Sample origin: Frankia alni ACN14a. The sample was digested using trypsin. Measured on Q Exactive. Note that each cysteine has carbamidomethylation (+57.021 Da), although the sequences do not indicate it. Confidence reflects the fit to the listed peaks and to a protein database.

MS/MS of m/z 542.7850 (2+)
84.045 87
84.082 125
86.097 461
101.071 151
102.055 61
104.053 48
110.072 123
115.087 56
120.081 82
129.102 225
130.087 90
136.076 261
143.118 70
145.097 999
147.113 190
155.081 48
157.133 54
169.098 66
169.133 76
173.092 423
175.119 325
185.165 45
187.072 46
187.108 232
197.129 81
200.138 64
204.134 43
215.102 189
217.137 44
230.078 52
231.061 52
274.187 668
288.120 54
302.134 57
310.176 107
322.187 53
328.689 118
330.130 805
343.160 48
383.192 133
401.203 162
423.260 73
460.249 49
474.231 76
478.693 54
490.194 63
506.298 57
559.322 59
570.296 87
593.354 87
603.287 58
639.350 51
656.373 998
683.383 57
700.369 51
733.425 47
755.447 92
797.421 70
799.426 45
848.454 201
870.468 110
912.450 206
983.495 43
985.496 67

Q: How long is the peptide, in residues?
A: Peptide length = 10 residues.

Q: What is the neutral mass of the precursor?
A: 1083.555 Da [(m/z − 1.00728) × 2].

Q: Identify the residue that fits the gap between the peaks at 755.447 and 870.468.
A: Difference 115.021, in line with aspartate (D) (residue mass 115.027).

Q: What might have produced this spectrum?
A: VDDVPVADVR (99%)

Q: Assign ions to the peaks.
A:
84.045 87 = unassigned
84.082 125 = unassigned
86.097 461 = unassigned
101.071 151 = unassigned
102.055 61 = unassigned
104.053 48 = unassigned
110.072 123 = unassigned
115.087 56 = unassigned
120.081 82 = unassigned
129.102 225 = unassigned
130.087 90 = unassigned
136.076 261 = unassigned
143.118 70 = unassigned
145.097 999 = unassigned
147.113 190 = unassigned
155.081 48 = unassigned
157.133 54 = unassigned
169.098 66 = unassigned
169.133 76 = unassigned
173.092 423 = unassigned
175.119 325 = y1
185.165 45 = unassigned
187.072 46 = unassigned
187.108 232 = a2
197.129 81 = unassigned
200.138 64 = unassigned
204.134 43 = unassigned
215.102 189 = b2
217.137 44 = unassigned
230.078 52 = unassigned
231.061 52 = unassigned
274.187 668 = y2
288.120 54 = unassigned
302.134 57 = a3
310.176 107 = unassigned
322.187 53 = unassigned
328.689 118 = y6++
330.130 805 = b3
343.160 48 = unassigned
383.192 133 = PVAD internal
401.203 162 = unassigned
423.260 73 = unassigned
460.249 49 = y4
474.231 76 = unassigned
478.693 54 = unassigned
490.194 63 = unassigned
506.298 57 = unassigned
559.322 59 = y5
570.296 87 = unassigned
593.354 87 = unassigned
603.287 58 = unassigned
639.350 51 = y6-NH3
656.373 998 = y6
683.383 57 = unassigned
700.369 51 = unassigned
733.425 47 = unassigned
755.447 92 = y7
797.421 70 = unassigned
799.426 45 = unassigned
848.454 201 = unassigned
870.468 110 = y8
912.450 206 = unassigned
983.495 43 = unassigned
985.496 67 = y9
Likely interfering peptide: TADNLM[Oxidation]LYK (2+, m/z 542.77): y1 147.113, b2 173.092, b3 288.120, y2 310.176, y3 423.260, y4 570.296, y5 683.383, y6 797.421, y7 912.450